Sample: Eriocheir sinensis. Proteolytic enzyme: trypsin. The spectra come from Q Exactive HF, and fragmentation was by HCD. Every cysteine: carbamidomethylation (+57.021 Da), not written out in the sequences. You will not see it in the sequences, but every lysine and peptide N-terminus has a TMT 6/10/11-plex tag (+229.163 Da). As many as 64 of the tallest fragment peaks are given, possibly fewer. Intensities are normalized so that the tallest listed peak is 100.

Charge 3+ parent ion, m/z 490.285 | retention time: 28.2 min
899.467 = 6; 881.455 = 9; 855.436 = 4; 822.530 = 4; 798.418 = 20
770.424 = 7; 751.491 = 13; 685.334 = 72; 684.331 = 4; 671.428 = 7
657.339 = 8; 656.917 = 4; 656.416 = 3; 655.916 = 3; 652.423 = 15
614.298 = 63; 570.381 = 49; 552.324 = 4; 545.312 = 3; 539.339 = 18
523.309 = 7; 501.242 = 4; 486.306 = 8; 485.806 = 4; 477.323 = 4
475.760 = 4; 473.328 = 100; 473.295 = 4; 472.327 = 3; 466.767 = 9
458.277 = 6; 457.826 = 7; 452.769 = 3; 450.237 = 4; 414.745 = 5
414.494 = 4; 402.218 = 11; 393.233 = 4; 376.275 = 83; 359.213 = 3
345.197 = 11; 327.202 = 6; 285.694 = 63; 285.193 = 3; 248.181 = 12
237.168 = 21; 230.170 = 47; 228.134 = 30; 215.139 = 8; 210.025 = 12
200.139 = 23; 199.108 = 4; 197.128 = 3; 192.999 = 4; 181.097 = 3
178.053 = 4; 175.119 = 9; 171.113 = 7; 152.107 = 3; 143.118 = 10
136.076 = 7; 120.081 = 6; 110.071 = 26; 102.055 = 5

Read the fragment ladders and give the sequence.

The precursor m/z of 490.285 at charge 3+ translates to a neutral mass of 1467.833 Da.

Reading the y ions from the C-terminus, with water plus a proton (19.018) as the start:
y1 376.275: +357.257 = K(+229.16)
y2 473.328: +97.053 = P
y3 570.381: +97.053 = P
y4 671.428: +101.047 = T
Final y -> MH+: 797.41 = a stretch that the mass alone does not identify

Here is the b series, read from the N-terminus and starting from a proton (1.007):
b1 345.197: +344.190 = D with the terminal +229.16
b2 402.218: +57.021 = G
b4 614.298: +212.080 = a gap that could be D + P
b5 685.334: +71.036 = A
b6 798.418: +113.084 = L/I
b7 899.467: +101.049 = T
Spacing between the final b ion and MH+ minus water: 551.36 = a stretch that the mass alone does not identify

Reading, N- to C-terminus: DG[212.080]ALTPPK (unresolved stretches are given as masses). Mass does not tell L from I, so L stands for either.

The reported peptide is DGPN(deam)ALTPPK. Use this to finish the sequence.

PN(deam) weighs 212.080, for the gap of 212.080.
Its calculated mass is 1467.834 Da, and the precursor gives 1467.833.

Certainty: 98%
Marked peaks: 171.113 -> int TP-CO, 181.097 -> int TP-H2O, 197.128 -> int LT-H2O, 199.108 -> int TP, 215.139 -> int LT, 230.170 -> cleaved tag, 237.168 -> y2++, 285.694 -> y3++, 345.197 -> b1, 376.275 -> y1, 402.218 -> b2, 473.328 -> y2, 570.381 -> y3, 614.298 -> b4, 657.339 -> a5, 671.428 -> y4, 685.334 -> b5, 770.424 -> a6, 798.418 -> b6, 881.455 -> b7-H2O, 899.467 -> b7